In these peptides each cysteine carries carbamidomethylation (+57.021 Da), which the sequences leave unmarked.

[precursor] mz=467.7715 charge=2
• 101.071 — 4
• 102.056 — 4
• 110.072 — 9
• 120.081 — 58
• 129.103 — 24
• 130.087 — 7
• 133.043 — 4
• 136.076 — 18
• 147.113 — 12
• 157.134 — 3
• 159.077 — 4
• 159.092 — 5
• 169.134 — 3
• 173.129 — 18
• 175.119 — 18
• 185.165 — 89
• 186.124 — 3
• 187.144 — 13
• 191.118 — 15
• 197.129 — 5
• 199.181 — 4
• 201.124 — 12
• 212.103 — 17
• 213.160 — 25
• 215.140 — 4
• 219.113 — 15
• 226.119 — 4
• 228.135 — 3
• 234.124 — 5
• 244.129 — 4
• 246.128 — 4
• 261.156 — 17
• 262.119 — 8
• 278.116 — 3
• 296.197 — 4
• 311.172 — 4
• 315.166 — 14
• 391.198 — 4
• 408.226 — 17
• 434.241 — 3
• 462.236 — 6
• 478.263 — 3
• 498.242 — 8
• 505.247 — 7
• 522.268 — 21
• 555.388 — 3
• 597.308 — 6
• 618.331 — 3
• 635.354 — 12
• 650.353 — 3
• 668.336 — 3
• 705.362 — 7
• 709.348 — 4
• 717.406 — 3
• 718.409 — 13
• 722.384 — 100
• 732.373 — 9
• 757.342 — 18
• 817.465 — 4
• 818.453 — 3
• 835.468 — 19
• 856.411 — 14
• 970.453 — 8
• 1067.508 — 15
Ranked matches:
1. VLSLNFNK, 99%
Modifications: none; Elemental formula: C43H71N11O12; Mass error: +0.1 ppm; Bond coverage: 7 of 7; Protein: Uncharacterized protein (Tb11.01.8770, Q380Y7); Observed mass: 933.528 Da; Residues the ladder does not order: none
Peak identities: 120.081: F immonium; 129.103: y1-H2O; 130.087: y1-NH3; 147.113: y1; 173.129: internal LS-CO; 185.165: a2; 201.124: internal LS; 213.160: b2; 228.135: internal LN; 234.124: internal NF-CO; 244.129: y2-NH3; 261.156: y2; 262.119: internal NF; 315.166: internal SLN; 391.198: y3-NH3; 408.226: y3; 462.236: internal SLNF; 522.268: y4; 618.331: y5-NH3; 635.354: y5; 705.362: y6-NH3; 722.384: y6; 817.465: y7-H2O; 835.468: y7

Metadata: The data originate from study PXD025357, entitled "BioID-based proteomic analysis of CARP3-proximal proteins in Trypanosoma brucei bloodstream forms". The sample under study is from Trypanosoma brucei. Sample details: material: cells; time: bloodstream form. For digestion, trypsin was used. The mass spectrometer used for acquisition was Q Exactive. Charge deconvolution was applied to those fragments whose charge was readable.